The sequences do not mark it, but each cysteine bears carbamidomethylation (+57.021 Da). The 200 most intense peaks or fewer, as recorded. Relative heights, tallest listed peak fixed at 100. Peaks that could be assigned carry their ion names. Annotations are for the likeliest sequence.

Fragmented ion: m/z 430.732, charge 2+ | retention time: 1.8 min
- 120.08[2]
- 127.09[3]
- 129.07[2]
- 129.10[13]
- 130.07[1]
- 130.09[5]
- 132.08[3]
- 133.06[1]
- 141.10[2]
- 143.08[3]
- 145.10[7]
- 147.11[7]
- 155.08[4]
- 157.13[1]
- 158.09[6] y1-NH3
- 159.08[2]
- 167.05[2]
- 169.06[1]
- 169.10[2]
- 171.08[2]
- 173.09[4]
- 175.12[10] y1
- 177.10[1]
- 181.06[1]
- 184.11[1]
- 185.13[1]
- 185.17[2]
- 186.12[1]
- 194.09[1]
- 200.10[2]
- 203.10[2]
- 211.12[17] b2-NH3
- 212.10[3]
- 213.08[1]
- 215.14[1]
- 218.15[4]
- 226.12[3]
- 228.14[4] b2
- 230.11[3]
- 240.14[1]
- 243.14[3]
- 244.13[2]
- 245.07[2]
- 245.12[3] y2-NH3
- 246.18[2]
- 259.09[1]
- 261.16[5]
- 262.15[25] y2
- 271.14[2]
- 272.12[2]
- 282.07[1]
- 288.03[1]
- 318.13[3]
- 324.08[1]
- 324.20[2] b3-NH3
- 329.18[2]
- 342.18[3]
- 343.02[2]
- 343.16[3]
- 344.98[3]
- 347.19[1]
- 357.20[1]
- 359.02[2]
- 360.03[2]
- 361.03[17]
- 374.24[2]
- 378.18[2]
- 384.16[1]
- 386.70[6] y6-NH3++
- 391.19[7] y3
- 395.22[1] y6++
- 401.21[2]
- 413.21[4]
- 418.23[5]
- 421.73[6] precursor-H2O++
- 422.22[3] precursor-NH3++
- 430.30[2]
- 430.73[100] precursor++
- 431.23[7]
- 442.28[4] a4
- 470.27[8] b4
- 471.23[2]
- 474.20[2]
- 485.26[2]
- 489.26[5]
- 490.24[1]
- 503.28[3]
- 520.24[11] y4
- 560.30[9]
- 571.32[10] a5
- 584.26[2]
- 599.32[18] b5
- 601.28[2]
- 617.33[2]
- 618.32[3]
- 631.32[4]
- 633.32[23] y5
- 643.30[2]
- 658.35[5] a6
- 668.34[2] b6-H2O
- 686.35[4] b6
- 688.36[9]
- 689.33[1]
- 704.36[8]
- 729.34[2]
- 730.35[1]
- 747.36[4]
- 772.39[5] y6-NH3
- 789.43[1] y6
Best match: ARLEESR [99%]
Monoisotopic mass: 859.4512 Da
Share of listed intensity explained: 53%
Precursor neutral mass: 859.449 Da
Order not fixed by the main ion series: none

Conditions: The material is from Mus musculus. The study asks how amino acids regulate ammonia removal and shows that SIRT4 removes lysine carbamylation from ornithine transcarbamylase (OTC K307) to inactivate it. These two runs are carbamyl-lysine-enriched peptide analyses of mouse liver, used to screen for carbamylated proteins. Recorded for this sample: material: liver; extract: carbamyl-lysine peptide immunoenrichment. The proteins underwent trypsin digestion. Mass spectrometer: Orbitrap Fusion Lumos. Fragmentation method: HCD.